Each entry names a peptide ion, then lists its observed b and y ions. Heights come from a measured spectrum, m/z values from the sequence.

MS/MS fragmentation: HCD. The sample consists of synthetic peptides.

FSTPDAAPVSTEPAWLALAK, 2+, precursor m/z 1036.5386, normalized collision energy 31
147.113 / 3.6 = y1
218.150 / 7.4 = y2
235.108 / 3.0 = b2
331.234 / 6.2 = y3
336.155 / 1.2 = b3
402.271 / 13.5 = y4
433.208 / 0.8 = b4
515.355 / 11.3 = y5
548.235 / 1.4 = b5
619.272 / 2.5 = b6
690.309 / 6.1 = b7
691.888 / 11.4 = y13²⁺
701.434 / 9.6 = y6
727.406 / 2.2 = y14²⁺
772.472 / 1.6 = y7
868.965 / 6.9 = y17²⁺
869.524 / 42.7 = y8
886.430 / 1.2 = b9
919.488 / 1.1 = y18²⁺
998.567 / 8.2 = y9
1099.615 / 9.3 = y10
1186.647 / 23.7 = y11
1203.553 / 0.6 = b12
1285.715 / 5.3 = y12
1371.643 / 0.9 = b14
1382.768 / 100.0 = y13
1453.805 / 13.3 = y14
1524.842 / 3.9 = y15
1639.869 / 1.5 = y16
1736.922 / 3.5 = y17

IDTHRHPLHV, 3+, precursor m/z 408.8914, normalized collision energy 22
118.086 / 13.3 = y1
229.118 / 12.0 = b2
233.145 / 7.8 = y4²⁺
255.145 / 13.9 = y2
301.674 / 2.5 = y5²⁺
312.167 / 2.0 = b5²⁺
330.166 / 0.9 = b3
368.229 / 1.3 = y3
379.725 / 4.0 = y6²⁺
380.696 / 11.5 = b6²⁺
429.222 / 2.1 = b7²⁺
448.254 / 8.9 = y7²⁺
465.282 / 12.2 = y4
467.225 / 0.9 = b4
485.764 / 9.6 = b8²⁺
498.778 / 47.6 = y8²⁺
554.294 / 48.0 = b9²⁺
556.291 / 100.0 = y9²⁺
602.341 / 1.2 = y5
623.326 / 2.4 = b5
758.442 / 0.5 = y6
760.385 / 3.7 = b6
857.438 / 3.0 = b7
970.522 / 1.9 = b8

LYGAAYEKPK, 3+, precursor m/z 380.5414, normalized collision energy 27
147.113 / 6.7 = y1
244.166 / 62.6 = y2
277.155 / 11.8 = b2
332.687 / 24.0 = y5²⁺
334.176 / 4.5 = b3
368.205 / 51.2 = y6²⁺
372.261 / 32.6 = y3
403.724 / 24.4 = y7²⁺
405.213 / 2.6 = b4
432.235 / 63.0 = y8²⁺
476.250 / 1.9 = b5
501.303 / 64.1 = y4
513.766 / 40.4 = y9²⁺
664.366 / 100.0 = y5
735.404 / 87.8 = y6
806.441 / 24.4 = y7
863.462 / 47.2 = y8

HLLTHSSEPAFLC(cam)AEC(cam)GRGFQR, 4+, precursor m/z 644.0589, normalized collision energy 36
175.119 / 19.7 = y1
251.150 / 31.5 = b2
301.674 / 26.3 = b5²⁺
345.190 / 13.7 = b6²⁺
364.234 / 4.2 = b3
388.706 / 10.4 = b7²⁺
440.714 / 14.3 = y7²⁺
453.227 / 11.9 = b8²⁺
465.282 / 15.2 = b4
501.754 / 4.2 = b9²⁺
507.267 / 8.2 = y4
537.272 / 5.1 = b10²⁺
540.754 / 14.9 = y9²⁺
602.341 / 3.3 = b5
620.769 / 45.2 = y10²⁺
677.311 / 43.9 = y11²⁺
750.845 / 57.8 = y12²⁺
786.364 / 39.1 = y13²⁺
834.890 / 100.0 = y14²⁺
905.448 / 5.3 = b8
942.928 / 18.7 = y16²⁺
986.444 / 18.2 = y17²⁺

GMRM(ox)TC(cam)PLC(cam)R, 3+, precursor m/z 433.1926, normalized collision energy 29
175.119 / 8.8 = y1
189.069 / 1.0 = b2
246.607 / 1.2 = b4²⁺
273.147 / 12.0 = y4²⁺
297.130 / 6.7 = b5²⁺
335.150 / 11.4 = y2
345.170 / 3.9 = b3
353.162 / 0.9 = y5²⁺
448.234 / 13.1 = y3
492.206 / 4.7 = b4
545.286 / 100.0 = y4
555.254 / 3.3 = y8²⁺
593.253 / 9.7 = b5
705.317 / 3.6 = y5
753.284 / 2.4 = b6

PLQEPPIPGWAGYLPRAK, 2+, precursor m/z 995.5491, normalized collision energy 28
147.113 / 2.8 = y1
211.144 / 8.7 = b2
339.203 / 34.6 = b3
468.245 / 51.4 = b4
471.304 / 10.3 = y4
565.298 / 11.4 = b5
584.388 / 4.6 = y5
608.335 / 4.0 = y11²⁺
761.930 / 100.0 = y14²⁺
775.435 / 21.6 = b7
804.473 / 4.0 = y7
875.510 / 4.0 = y8
890.481 / 5.4 = y16²⁺
922.496 / 2.8 = b17²⁺
947.023 / 2.4 = y17²⁺
1118.611 / 16.3 = y10
1215.663 / 70.0 = y11
1425.800 / 14.3 = y13
1522.853 / 73.6 = y14
1651.896 / 8.4 = y15

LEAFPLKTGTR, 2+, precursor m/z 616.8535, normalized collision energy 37
175.119 / 10.1 = y1
243.134 / 65.8 = b2
314.171 / 36.3 = b3
333.188 / 2.1 = y3
386.737 / 28.3 = y7²⁺
434.236 / 10.4 = y4
460.272 / 9.5 = y8²⁺
562.331 / 16.8 = y5
675.415 / 11.9 = y6
772.468 / 100.0 = y7
919.536 / 12.2 = y8
990.573 / 24.0 = y9
1119.616 / 2.4 = y10

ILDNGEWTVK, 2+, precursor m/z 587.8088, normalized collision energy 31
147.113 / 6.5 = y1
227.175 / 20.0 = b2
246.181 / 3.6 = y2
342.202 / 5.5 = b3
347.229 / 10.3 = y3
456.245 / 0.4 = b4
513.267 / 0.3 = b5
531.267 / 2.5 = y9²⁺
533.308 / 11.6 = y4
662.351 / 2.9 = y5
719.372 / 12.9 = y6
833.415 / 23.3 = y7
929.436 / 0.3 = b8
948.442 / 100.0 = y8
1061.526 / 32.2 = y9

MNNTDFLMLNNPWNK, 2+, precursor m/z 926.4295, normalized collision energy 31
147.113 / 8.0 = y1
246.091 / 40.3 = b2
261.156 / 35.1 = y2
360.134 / 13.8 = b3
447.235 / 13.0 = y3
461.181 / 9.5 = b4
544.288 / 100.0 = y4
576.208 / 10.5 = b5
658.331 / 25.8 = y5
723.277 / 5.6 = b6
772.374 / 37.9 = y6
836.361 / 7.3 = b7
885.458 / 43.7 = y7
967.401 / 3.9 = b8
1016.498 / 58.2 = y8
1129.582 / 30.3 = y9
1276.651 / 19.9 = y10
1391.678 / 14.3 = y11
1492.725 / 6.5 = y12
1606.768 / 1.9 = y13

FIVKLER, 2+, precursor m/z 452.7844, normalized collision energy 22
175.119 / 8.1 = y1
261.160 / 44.2 = b2
273.174 / 3.0 = y4²⁺
304.162 / 4.0 = y2
322.708 / 30.2 = y5²⁺
360.228 / 5.6 = b3
379.250 / 15.3 = y6²⁺
417.246 / 18.2 = y3
545.341 / 37.7 = y4
601.407 / 1.1 = b5
644.409 / 100.0 = y5
730.450 / 4.2 = b6

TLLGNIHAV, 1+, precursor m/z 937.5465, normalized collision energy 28
215.139 / 7.0 = b2
326.182 / 100.0 = y3
439.266 / 14.9 = y4
499.287 / 24.8 = b5
553.309 / 7.4 = y5
610.331 / 25.9 = y6
612.372 / 36.6 = b6
723.415 / 26.4 = y7
749.430 / 89.5 = b7
820.468 / 86.9 = b8

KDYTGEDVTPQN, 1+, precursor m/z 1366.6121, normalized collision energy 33
244.129 / 14.2 = b2
261.119 / 6.8 = y2
358.172 / 72.5 = y3
407.193 / 16.2 = b3
459.220 / 23.3 = y4
508.240 / 13.9 = b4
565.262 / 6.3 = b5
694.304 / 39.7 = b6
809.331 / 78.8 = b7
908.400 / 54.0 = b8
1009.447 / 100.0 = b9
1106.500 / 4.8 = b10
1234.559 / 9.8 = b11

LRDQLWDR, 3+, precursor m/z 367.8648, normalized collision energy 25
175.119 / 19.8 = y1
193.113 / 0.3 = b3²⁺
238.616 / 3.4 = y3²⁺
257.143 / 4.2 = b4²⁺
270.192 / 2.7 = b2
290.146 / 30.4 = y2
295.158 / 1.8 = y4²⁺
313.685 / 0.5 = b5²⁺
359.188 / 0.5 = y5²⁺
385.219 / 10.1 = b3
406.724 / 1.0 = b6²⁺
476.225 / 100.0 = y3
494.752 / 5.9 = y7²⁺
513.278 / 63.6 = b4
589.309 / 7.8 = y4
626.362 / 14.0 = b5